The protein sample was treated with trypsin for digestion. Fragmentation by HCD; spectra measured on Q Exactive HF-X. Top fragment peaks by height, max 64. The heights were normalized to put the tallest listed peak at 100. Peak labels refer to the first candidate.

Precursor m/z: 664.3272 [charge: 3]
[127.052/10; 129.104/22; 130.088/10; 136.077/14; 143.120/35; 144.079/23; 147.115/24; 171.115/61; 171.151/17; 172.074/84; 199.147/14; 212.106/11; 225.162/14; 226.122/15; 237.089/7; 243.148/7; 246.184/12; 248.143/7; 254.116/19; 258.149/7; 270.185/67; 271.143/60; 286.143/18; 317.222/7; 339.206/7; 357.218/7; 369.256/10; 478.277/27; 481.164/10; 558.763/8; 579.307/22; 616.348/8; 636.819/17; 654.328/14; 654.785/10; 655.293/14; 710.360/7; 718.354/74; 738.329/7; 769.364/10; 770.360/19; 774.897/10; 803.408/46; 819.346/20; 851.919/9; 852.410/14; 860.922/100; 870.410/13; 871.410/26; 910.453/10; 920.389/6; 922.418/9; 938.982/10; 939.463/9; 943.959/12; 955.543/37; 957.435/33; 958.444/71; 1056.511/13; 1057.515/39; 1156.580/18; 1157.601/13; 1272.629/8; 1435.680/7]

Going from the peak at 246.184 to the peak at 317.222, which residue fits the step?
A difference of 71.038 is observed; it matches alanine (A), residue mass 71.037.

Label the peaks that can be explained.
147.115 y1 +K, 246.184 y2 +V, 317.222 y3 +A, 616.348 y6 +NAN, 955.543 y9 +PNK, 478.277 y9++, 1157.601 y11 +SD, 579.307 y11++, 1272.629 y12 +D, 636.819 y12++, 718.354 y13++ +Y, 774.897 y14++ +I, 803.408 y15++ +G, 860.922 y16++ +D, 910.453 y17++ +V, 172.074 b2 +NG, 271.143 b3 +V, 129.104 y1-H2O, 130.088 y1-NH3, 851.919 y16-H2O++, 852.410 y16-NH3++, 254.116 b3-NH3, 144.079 a2, 243.148 a3, 143.120 GI-CO internal, 171.115 GI internal, 212.106 PN internal, 286.143 DGI internal, 481.164 YDSD internal, 136.077 Imm-Y

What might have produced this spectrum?
NGVDGIYDSDPNKNANAVK
ID confidence: secure, 99%

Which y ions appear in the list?
y1, y2, y3, y6, y9, y11, y12, y13, y14, y15, y16 and y17.

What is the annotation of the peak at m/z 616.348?
The peak at m/z 616.348 comes from y6, that is, the last 6 residues (NANAVK), charge 1+.

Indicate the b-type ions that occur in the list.
b2 and b3.

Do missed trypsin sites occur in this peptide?
Missed after K13; count 1.